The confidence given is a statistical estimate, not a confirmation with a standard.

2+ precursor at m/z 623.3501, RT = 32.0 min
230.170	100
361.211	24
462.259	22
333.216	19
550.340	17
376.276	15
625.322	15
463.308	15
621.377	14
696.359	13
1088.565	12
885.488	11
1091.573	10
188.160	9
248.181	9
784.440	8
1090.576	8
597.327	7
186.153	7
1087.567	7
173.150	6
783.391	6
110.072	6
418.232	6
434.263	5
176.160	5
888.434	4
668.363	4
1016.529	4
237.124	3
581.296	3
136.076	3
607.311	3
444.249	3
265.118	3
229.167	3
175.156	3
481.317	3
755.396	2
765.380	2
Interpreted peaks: [(376.276, "y1 +K[TMT6plex]"), (463.308, "y2 +S"), (550.340, "y3 +S"), (621.377, "y4 +A"), (784.440, "y5 +Y"), (885.488, "y6 +T"), (361.211, "b1 +[TMT6plex]-M"), (462.259, "b2 +T"), (625.322, "b3 +Y"), (696.359, "b4 +A"), (783.391, "b5 +S"), (444.249, "b2-18"), (607.311, "b3-18"), (765.380, "b5-18"), (333.216, "a1"), (434.263, "a2"), (597.327, "a3"), (668.363, "a4"), (755.396, "a5"), (237.124, "int. TY-28"), (265.118, "int. TY"), (136.076, "imm. Y"), (230.170, "intact tag")]
Match: [TMT6plex]-MTYASSK[TMT6plex]
P(correct): 0.99
Alternatives: none close
Chemical formula: C49[13C]8H94N10[15N]2O16S
Matched intensity: 75%
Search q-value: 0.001
Taxon: Plasmodium falciparum

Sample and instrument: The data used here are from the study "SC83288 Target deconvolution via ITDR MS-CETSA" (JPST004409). Sample from Plasmodium falciparum. Sample conditions: run type: fraction series; material: live cells; treatment: SC83288 dose series and vehicle (DMSO); thermal challenge temperature: 37 °C; TMT channels: 10-point SC83288 concentration range and DMSO; fraction: 8. The digest was prepared with trypsin. Run on Q Exactive, fragmented with HCD.